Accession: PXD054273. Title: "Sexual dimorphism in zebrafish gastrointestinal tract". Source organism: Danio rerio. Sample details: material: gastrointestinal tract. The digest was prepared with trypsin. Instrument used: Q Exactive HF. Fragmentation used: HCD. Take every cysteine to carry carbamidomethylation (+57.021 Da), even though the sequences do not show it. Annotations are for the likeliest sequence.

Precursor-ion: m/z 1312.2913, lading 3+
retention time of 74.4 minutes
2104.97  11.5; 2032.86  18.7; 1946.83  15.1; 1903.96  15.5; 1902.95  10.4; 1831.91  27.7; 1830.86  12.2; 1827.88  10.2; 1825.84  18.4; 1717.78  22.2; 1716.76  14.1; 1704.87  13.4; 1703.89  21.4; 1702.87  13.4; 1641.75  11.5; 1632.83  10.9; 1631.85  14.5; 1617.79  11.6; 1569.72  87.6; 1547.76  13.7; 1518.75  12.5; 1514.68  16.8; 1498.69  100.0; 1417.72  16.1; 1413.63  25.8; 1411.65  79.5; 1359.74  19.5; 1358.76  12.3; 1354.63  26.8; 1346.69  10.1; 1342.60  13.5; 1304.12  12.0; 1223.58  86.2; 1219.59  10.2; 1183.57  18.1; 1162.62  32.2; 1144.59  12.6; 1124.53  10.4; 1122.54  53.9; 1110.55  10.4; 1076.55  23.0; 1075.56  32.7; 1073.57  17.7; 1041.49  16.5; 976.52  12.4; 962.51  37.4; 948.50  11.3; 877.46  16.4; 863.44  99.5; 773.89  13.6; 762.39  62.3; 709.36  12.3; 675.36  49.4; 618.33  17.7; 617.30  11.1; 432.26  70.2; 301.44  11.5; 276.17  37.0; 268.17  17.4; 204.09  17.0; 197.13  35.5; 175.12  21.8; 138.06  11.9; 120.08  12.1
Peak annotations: [(1498.69, "y14"), (863.44, "y8"), (1569.72, "y15"), (1223.58, "y11"), (1411.65, "y13"), (432.26, "y4"), (762.39, "y7"), (1122.54, "y10"), (675.36, "y6"), (962.51, "y9"), (276.17, "y2"), (197.13, "b2-H2O"), (1162.62, "b12"), (1831.91, "b18"), (1354.63, "y12"), (1717.78, "y16 iso1"), (175.12, "y1"), (2032.86, "y19"), (1183.57, "b23 2+"), (618.33, "y5"), (268.17, "b3-H2O"), (1903.96, "b19 iso1"), (1631.85, "b16"), (1716.76, "y16"), (1702.87, "b17"), (1144.59, "b12-H2O"), (1518.75, "b15"), (976.52, "b10"), (1358.76, "b14"), (1830.86, "y17"), (120.08, "imm F"), (1902.95, "b19")]
Leading candidate: LTAPASLNAHVSPVCLAEASDNFASGMTCVTSGWGVTR, probability 0.99
Modified residues: only the fixed ones
Calculated monoisotopic mass: 3933.8448 Da
Matched intensity: 71%
Source protein: chymotrypsin (ctrb.3, Q561U4)
Neutral mass: 3933.852 Da